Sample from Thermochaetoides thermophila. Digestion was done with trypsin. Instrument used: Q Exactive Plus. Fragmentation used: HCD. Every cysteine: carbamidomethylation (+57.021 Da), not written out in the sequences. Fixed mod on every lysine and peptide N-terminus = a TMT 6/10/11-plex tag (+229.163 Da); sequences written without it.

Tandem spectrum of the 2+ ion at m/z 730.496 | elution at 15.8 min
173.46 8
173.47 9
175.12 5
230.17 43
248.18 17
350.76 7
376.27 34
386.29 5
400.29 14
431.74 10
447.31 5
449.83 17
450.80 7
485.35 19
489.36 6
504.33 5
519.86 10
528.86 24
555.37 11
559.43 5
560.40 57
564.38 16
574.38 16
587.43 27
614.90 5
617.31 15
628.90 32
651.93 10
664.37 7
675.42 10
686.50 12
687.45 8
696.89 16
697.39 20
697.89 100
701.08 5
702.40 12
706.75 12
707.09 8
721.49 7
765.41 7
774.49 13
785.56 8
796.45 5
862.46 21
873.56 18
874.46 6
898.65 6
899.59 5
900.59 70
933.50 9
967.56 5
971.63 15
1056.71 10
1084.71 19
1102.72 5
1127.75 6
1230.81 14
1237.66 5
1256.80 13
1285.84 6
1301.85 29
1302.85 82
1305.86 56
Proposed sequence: KVVDAIK (confident)
Formula: C59[13C]12H125N12[15N]3O16 | Monoisotopic mass: 1458.9742 Da | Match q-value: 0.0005 | Order taken from the database: none
Fragment ions:
173.46 8 ?
173.47 9 ?
175.12 5 ?
230.17 43 cleaved tag
248.18 17 ?
350.76 7 ?
376.27 34 y1+
386.29 5 ?
400.29 14 ?
431.74 10 ?
447.31 5 ?
449.83 17 ?
450.80 7 b4++
485.35 19 ?
489.36 6 y2+
504.33 5 ?
519.86 10 ?
528.86 24 ?
555.37 11 ?
559.43 5 a1+
560.40 57 y3+
564.38 16 ?
574.38 16 ?
587.43 27 b1+
614.90 5 ?
617.31 15 ?
628.90 32 ?
651.93 10 ?
664.37 7 ?
675.42 10 y4+
686.50 12 b2+
687.45 8 ?
696.89 16 ?
697.39 20 ?
697.89 100 ?
701.08 5 ?
702.40 12 ?
706.75 12 ?
707.09 8 ?
721.49 7 precursor-H2O++
765.41 7 ?
774.49 13 y5+
785.56 8 b3+
796.45 5 ?
862.46 21 ?
873.56 18 y6+
874.46 6 ?
898.65 6 ?
899.59 5 ?
900.59 70 b4+
933.50 9 ?
967.56 5 ?
971.63 15 b5+
1056.71 10 a6+
1084.71 19 b6+
1102.72 5 ?
1127.75 6 ?
1230.81 14 ?
1237.66 5 ?
1256.80 13 ?
1285.84 6 ?
1301.85 29 ?
1302.85 82 ?
1305.86 56 ?